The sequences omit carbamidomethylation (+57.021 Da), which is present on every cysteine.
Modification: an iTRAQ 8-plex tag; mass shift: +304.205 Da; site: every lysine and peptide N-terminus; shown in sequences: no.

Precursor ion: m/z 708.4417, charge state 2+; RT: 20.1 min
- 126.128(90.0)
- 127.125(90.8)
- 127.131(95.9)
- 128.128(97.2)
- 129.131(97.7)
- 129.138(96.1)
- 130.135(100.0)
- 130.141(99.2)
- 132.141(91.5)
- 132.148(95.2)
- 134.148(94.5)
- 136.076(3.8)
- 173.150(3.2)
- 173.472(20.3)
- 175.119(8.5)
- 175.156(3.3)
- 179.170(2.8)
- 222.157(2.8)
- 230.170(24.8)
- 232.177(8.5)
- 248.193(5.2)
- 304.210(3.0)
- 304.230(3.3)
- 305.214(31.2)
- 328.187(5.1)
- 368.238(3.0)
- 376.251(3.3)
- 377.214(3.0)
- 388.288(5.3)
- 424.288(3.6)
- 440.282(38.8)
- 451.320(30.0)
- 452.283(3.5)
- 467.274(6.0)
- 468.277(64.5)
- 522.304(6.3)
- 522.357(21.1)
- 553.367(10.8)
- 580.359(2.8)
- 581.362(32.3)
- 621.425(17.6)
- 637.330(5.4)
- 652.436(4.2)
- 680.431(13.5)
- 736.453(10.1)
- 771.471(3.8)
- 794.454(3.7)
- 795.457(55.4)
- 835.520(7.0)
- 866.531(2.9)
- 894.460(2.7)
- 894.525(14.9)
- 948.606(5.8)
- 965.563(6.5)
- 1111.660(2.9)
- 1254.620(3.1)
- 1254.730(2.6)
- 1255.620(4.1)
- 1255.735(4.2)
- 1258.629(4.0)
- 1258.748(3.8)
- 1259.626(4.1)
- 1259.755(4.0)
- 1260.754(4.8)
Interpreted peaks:
y1 +K: 451.320
y2 +A: 522.357
y3 +V: 621.425
y4 +D: 736.453
y5 +V: 835.520
y6 +I: 948.606
b1 +Y: 468.277
b2 +I: 581.362
b3 +V: 680.431
b4 +D: 795.457
b5 +V: 894.525
b6 +A: 965.563
a1: 440.282
a2: 553.367
a3: 652.436
a5: 866.531
int. IVD: 328.187
imm Y: 136.076
whole tag: 305.214
Call: YIVDVAK, probability 99%
Mods: only the fixed ones
Chemical formula: C52[13C]14H110N14[15N]2O17
Calculated mass: 1414.8645 Da
Precursor error: +3.1 ppm
Share of listed intensity explained: 23%
Bonds covered: 6 of 6
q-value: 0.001
Source protein: 26S proteasome regulatory subunit 8 homolog (RPT6, Q01939)
Protein positions: 94-100
Measured neutral mass: 1414.869 Da

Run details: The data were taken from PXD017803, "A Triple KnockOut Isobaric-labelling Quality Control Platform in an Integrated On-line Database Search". The sample originates from Saccharomyces cerevisiae. The study presents a quality control platform for isobaric-tag (TMTpro) quantification built on a Triple Knock-Out yeast digest standard, in which knockout channels reveal ratio compression from ion interference. Labelled standard digests are acquired with different acquisition methods to compare interference and instrument performance. Protease for the digest: trypsin. Spectra were acquired by HCD fragmentation.